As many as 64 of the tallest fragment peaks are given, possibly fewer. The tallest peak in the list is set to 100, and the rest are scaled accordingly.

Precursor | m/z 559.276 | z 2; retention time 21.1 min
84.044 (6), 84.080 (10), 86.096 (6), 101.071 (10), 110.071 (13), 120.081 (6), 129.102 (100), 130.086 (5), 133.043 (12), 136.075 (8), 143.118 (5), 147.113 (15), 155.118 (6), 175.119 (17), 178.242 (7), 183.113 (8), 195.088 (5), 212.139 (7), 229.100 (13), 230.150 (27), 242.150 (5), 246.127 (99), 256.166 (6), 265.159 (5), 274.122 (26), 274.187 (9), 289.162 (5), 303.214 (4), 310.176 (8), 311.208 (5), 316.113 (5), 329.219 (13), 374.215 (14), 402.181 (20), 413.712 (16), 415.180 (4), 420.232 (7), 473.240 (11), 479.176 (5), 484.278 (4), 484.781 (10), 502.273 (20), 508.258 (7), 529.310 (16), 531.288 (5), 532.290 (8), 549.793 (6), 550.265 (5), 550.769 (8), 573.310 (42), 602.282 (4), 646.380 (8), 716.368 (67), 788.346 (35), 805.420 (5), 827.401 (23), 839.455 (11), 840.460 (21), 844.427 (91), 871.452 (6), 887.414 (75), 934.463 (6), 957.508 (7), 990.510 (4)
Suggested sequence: C(cam)LQE(me)AQAQR, probability 90%
Chemical formula: C44H76N16O16S
Calculated mass: 1116.5346 Da
Matched intensity: 46%
Cleavages seen: 7 of 8
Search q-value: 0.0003
Source protein: 2-amino-3-ketobutyrate coenzyme A ligase (kbl, A0A2G9II59)
Stretches of unproven order: A7-Q8
Fragment matches: y1 at 175.119; y3 at 374.215; y4 at 502.273; y5 at 573.310; y6 at 716.368; y7 at 844.427; y8 at 957.508; b2 at 274.122; b3 at 402.181; y7-NH3 at 827.401; y7-H2O(2+) at 413.712; a1 at 133.043; a2 at 246.127; parent-H2O(2+) at 550.265; int(LQ) at 242.150; imm. Q-NH3 at 84.044; imm. L/I at 86.096; imm. Q at 101.071

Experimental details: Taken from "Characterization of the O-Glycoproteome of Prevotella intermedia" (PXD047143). Source species: Prevotella intermedia ATCC 25611 = DSM 20706. The sample: strain: ATCC 25611. Protease used: trypsin. Mass spectrometer Orbitrap Fusion Lumos, fragmentation HCD.